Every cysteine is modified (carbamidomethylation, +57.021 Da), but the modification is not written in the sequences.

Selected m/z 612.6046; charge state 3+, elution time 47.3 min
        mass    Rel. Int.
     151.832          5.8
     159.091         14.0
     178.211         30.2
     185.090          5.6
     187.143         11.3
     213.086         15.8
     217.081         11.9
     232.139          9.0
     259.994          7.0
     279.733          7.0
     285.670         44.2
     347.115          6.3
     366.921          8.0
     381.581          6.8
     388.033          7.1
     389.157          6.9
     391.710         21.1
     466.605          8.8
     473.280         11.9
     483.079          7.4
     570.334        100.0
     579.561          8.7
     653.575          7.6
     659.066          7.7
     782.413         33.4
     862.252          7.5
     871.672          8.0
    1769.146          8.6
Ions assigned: 232.139 = y2, 473.280 = y5, 570.334 = y6, 285.670 = y6++, 782.413 = y8, 391.710 = y8++, 217.081 = b2, 185.090 = int PD-CO, 213.086 = int PD, 347.115 = int WC, 159.091 = W immonium
Likeliest peptide: TDWCFNTEPDPGLAGR
Posterior probability: 90%
Modifications: only the fixed ones; Chemical formula: C79H114N22O27S; Mass error: -1.3 ppm; Share of listed intensity explained: 64%; Backbone bonds with an ion: 5 of 15; Taxon: Mycolicibacterium smegmatis; Measured neutral mass: 1834.792 Da; Order taken from the database: T1-D2, W3-E8, P9-D10, G12-A14, G15-R16

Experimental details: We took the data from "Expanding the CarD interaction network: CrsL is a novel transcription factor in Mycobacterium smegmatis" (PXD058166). The specimen is from Mycolicibacterium smegmatis. Recorded for this sample: material: cells; genotype: CarD-FLAG; treatment: anhydrotetracycline induction; dose: 1 ng/mL anhydrotetracycline; time: stationary phase (24 h); medium: Middlebrook 7H9 with 0.2% glycerol and 0.05% Tween 80; extract: anti-FLAG immunoprecipitation eluate. Protease used: trypsin. Instrument: Orbitrap Fusion Lumos (fragmentation by HCD).